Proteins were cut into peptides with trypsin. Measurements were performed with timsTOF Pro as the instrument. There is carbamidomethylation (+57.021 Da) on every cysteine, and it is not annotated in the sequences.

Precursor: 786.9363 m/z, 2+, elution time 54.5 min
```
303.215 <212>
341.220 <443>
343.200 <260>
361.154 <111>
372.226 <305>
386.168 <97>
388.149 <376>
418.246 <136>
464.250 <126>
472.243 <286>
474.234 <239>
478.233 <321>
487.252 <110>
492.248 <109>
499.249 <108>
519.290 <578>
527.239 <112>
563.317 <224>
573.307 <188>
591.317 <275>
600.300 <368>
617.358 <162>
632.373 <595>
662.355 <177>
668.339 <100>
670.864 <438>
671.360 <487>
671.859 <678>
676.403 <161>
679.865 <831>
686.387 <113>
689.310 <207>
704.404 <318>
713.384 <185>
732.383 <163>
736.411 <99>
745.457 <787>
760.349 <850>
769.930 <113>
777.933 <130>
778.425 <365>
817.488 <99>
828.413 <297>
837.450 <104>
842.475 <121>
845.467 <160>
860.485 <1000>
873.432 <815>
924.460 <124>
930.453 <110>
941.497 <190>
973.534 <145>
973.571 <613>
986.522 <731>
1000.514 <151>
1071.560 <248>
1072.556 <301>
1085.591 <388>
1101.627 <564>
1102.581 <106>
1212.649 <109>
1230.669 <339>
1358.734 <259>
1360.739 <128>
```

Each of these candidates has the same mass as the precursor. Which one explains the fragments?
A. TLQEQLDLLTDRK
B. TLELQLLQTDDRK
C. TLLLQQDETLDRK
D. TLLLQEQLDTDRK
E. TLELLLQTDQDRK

TLQEQLDLLTDRK, listed as A. Matched b and y ions per candidate: 18 for A, 5 for B, 7 for C, 6 for D and 5 for E.

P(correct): 99%
Marked peaks: {"y2": 303.215, "b3": 343.200, "internal QEQ": 386.168, "y3": 418.246, "b4": 472.243, "internal LQEQ": 499.249, "y4": 519.290, "b5": 600.300, "y5": 632.373, "y11-H2O++": 670.864, "y11-NH3++": 671.360, "y11-NH3++ M+1": 671.859, "y11++": 679.865, "b6": 713.384, "y12++": 736.411, "y6": 745.457, "parent-H2O++": 777.933, "parent-NH3++": 778.425, "b7": 828.413, "y7-H2O": 842.475, "y7": 860.485, "b8-NH3": 924.460, "b8": 941.497, "y8": 973.571, "y9": 1101.627, "y10-H2O": 1212.649, "y10": 1230.669, "y11": 1358.734}